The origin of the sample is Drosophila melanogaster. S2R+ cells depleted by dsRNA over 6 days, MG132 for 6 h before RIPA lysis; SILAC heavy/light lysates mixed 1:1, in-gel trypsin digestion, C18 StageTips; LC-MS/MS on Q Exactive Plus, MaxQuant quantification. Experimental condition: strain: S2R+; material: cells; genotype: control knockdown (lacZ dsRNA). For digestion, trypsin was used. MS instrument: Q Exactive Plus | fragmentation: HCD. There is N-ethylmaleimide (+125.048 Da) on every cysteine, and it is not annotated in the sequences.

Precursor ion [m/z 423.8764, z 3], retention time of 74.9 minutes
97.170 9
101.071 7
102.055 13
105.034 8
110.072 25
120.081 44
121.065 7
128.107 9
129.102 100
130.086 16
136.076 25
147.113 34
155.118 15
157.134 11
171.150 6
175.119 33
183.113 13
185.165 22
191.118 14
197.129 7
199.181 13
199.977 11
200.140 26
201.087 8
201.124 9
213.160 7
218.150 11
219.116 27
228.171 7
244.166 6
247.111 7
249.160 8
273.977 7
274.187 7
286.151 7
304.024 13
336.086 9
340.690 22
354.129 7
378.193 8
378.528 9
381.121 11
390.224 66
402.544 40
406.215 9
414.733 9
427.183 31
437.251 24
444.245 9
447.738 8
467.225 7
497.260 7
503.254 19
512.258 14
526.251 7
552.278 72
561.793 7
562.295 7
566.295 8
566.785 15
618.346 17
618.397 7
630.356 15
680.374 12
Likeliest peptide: M[Oxidation]VEDVKDYVR 99%
Mods: oxidation on M1
Bond coverage: 9 of 9
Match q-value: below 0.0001
Taxon: Drosophila melanogaster
Fragment matches: Imm-E at 102.055, Imm-Y at 136.076, y1 at 175.119, b2-CH4SO at 183.113, a2 at 219.116, b2 at 247.111, y2 at 274.187, y5^2+ at 340.690, y6^2+ at 390.224, prec-CH4SO^3+ at 402.544, b4-CH4SO at 427.183, y3 at 437.251, y7^2+ at 447.738, y8-H2O^2+ at 503.254, y8^2+ at 512.258, b5-CH4SO at 526.251, y4 at 552.278, y9^2+ at 561.793, y9^2+ M+1 at 562.295, y5 at 680.374